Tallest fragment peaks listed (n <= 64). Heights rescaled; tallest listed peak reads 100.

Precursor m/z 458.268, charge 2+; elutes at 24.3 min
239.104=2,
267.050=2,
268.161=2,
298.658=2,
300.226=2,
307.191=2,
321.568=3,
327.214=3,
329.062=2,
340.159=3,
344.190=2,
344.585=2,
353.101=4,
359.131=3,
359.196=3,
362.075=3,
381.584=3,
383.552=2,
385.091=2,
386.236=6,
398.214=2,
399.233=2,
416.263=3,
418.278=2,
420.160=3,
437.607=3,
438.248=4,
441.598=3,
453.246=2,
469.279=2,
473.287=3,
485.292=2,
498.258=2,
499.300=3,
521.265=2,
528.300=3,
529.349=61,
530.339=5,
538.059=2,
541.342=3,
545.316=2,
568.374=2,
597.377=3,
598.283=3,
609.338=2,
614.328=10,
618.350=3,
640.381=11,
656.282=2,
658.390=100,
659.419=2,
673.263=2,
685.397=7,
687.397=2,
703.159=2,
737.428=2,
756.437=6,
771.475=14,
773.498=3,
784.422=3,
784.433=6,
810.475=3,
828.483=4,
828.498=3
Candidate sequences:
1) SGLEARVAL	firm
Formula: C39H70N12O13
Share of listed intensity explained: 61%
Observed mass: 914.521 Da
Fragment ions:
239.104=2 (?),
267.050=2 (?),
268.161=2 (?),
298.658=2 (?),
300.226=2 (?),
307.191=2 (?),
321.568=3 (?),
327.214=3 (int. ARV),
329.062=2 (?),
340.159=3 (?),
344.190=2 (?),
344.585=2 (?),
353.101=4 (?),
359.131=3 (?),
359.196=3 (?),
362.075=3 (?),
381.584=3 (?),
383.552=2 (?),
385.091=2 (?),
386.236=6 (y7(2+)),
398.214=2 (?),
399.233=2 (?),
416.263=3 (?),
418.278=2 (?),
420.160=3 (?),
437.607=3 (?),
438.248=4 (?),
441.598=3 (?),
453.246=2 (?),
469.279=2 (?),
473.287=3 (?),
485.292=2 (?),
498.258=2 (?),
499.300=3 (?),
521.265=2 (?),
528.300=3 (?),
529.349=61 (y5),
530.339=5 (?),
538.059=2 (?),
541.342=3 (?),
545.316=2 (?),
568.374=2 (?),
597.377=3 (?),
598.283=3 (?),
609.338=2 (?),
614.328=10 (b6),
618.350=3 (?),
640.381=11 (y6-18),
656.282=2 (?),
658.390=100 (y6),
659.419=2 (?),
673.263=2 (?),
685.397=7 (?),
687.397=2 (?),
703.159=2 (?),
737.428=2 (?),
756.437=6 (a8),
771.475=14 (y7),
773.498=3 (?),
784.422=3 (?),
784.433=6 (b8),
810.475=3 (?),
828.483=4 (?),
828.498=3 (y8)

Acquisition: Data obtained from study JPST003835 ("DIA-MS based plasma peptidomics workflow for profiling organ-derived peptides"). In terms of species, the sample is from Mus musculus. Experimental condition: material: plasma; extract: endogenous peptide extract. Undigested sample; no protease applied. Instrument = timsTOF HT.